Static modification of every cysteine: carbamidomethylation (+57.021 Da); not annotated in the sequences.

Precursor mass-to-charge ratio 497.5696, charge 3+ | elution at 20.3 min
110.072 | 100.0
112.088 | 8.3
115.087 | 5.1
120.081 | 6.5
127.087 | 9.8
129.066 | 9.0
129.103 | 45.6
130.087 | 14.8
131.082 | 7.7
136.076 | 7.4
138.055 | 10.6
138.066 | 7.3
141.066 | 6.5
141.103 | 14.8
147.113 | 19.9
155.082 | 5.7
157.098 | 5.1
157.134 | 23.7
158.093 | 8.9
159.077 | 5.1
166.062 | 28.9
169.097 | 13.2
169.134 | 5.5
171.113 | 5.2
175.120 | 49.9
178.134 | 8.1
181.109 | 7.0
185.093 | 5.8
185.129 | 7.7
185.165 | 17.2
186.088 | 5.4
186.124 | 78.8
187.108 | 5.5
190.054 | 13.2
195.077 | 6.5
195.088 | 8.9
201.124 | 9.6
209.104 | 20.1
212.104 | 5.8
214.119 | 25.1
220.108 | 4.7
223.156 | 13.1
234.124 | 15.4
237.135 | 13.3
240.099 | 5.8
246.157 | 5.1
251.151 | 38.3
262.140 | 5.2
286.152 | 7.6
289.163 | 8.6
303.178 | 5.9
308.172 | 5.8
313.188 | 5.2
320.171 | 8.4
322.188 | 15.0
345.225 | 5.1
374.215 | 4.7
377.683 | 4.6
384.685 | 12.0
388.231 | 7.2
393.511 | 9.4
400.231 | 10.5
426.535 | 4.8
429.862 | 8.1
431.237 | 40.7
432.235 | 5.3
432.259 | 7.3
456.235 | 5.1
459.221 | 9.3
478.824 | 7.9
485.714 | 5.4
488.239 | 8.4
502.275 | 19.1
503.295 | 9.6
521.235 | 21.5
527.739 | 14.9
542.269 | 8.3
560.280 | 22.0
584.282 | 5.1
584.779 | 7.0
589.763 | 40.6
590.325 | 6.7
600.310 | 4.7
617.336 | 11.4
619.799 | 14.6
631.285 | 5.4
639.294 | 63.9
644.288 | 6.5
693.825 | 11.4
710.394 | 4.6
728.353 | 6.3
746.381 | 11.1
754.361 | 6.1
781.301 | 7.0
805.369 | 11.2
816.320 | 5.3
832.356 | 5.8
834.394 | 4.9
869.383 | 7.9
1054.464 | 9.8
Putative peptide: NVVHASDSVEGAQR and a sodium ion in place of a proton (+21.982 Da), position not fixed by the fragments
Est. probability: 0.90
Species: Sparus aurata
Precursor neutral mass: 1489.687 Da
Peaks accounted for:
y1 175.120
y2 303.178
y3 374.215
y4 431.237
y5 560.280
y7 746.381
y9++ 485.714
y10++ 521.235
y11++ 589.763
y11+++ 393.511
y12++ 639.294
y12+++ 426.535
b2 214.119
b3 313.188
b8 832.356
y1-NH3 158.093
y2-NH3 286.152
y5-H2O 542.269
b4-H2O 432.235
a2 186.124
internal VHA 308.172
immonium H 110.072
immonium R-NH3 112.088

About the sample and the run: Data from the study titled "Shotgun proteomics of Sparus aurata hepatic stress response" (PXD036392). Organism(s): Sparus aurata. Experimental condition: material: liver; trial: hypoxia; time: 48 h. Cleavage enzyme: trypsin. Which instrument? Q Exactive.